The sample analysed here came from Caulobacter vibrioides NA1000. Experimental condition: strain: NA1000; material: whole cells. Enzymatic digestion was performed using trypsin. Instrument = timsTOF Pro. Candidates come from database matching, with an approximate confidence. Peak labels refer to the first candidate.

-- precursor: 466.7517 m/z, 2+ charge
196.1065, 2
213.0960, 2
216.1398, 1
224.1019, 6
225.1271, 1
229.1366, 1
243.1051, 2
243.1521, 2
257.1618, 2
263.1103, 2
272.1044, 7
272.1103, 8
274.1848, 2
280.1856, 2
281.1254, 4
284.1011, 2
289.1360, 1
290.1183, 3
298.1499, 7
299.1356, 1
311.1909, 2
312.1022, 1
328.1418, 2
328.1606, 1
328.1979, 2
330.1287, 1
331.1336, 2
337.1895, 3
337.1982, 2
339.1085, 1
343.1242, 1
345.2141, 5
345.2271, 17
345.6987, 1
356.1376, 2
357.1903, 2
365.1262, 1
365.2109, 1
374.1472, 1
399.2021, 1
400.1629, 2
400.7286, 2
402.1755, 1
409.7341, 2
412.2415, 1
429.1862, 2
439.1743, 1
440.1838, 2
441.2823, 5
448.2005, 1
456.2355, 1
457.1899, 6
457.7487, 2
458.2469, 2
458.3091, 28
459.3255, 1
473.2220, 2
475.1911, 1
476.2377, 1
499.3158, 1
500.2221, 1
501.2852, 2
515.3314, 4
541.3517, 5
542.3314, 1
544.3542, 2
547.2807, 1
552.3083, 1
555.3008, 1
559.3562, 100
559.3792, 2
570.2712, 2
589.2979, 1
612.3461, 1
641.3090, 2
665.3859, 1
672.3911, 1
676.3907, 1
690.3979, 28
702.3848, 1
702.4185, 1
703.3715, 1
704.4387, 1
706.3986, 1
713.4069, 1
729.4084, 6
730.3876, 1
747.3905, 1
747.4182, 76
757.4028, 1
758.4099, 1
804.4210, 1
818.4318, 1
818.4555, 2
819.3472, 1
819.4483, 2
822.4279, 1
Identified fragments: [(274.1848, "y2 +VR"), (345.2271, "y3 +A"), (458.3091, "y4 +L"), (559.3562, "y5 +T"), (280.1856, "y5²⁺"), (690.3979, "y6 +M"), (345.6987, "y6²⁺"), (747.4182, "y7 +G"), (818.4555, "y8 +A"), (409.7341, "y8²⁺"), (243.1051, "b4"), (374.1472, "b5 +M"), (475.1911, "b6 +T"), (257.1618, "y2-NH3"), (328.1979, "y3-NH3"), (441.2823, "y4-NH3"), (541.3517, "y5-H2O"), (542.3314, "y5-NH3"), (672.3911, "y6-H2O"), (337.1895, "y6-NH3²⁺"), (729.4084, "y7-H2O"), (730.3876, "y7-NH3"), (365.2109, "y7-H2O²⁺"), (400.7286, "y8-H2O²⁺"), (356.1376, "b5-H2O"), (457.1899, "b6-H2O"), (570.2712, "b7-H2O"), (641.3090, "b8-H2O"), (457.7487, "precursor-H2O²⁺"), (458.2469, "precursor-NH3²⁺"), (272.1044, "int GMT-H2O"), (290.1183, "int GMT")]
Peptide call: GGAGMTLAVR (0.99)
Formula: C38H69N13O12S
Monoisotopic mass: 931.4909 Da
Precursor mass error: -2.2 ppm
Bond coverage: 7 of 9
Protein: Bifunctional protein HldE (hldE, Q9A2C5)
Residues: 241-250
Taxon: Caulobacter vibrioides
Order taken from the database: V9-R10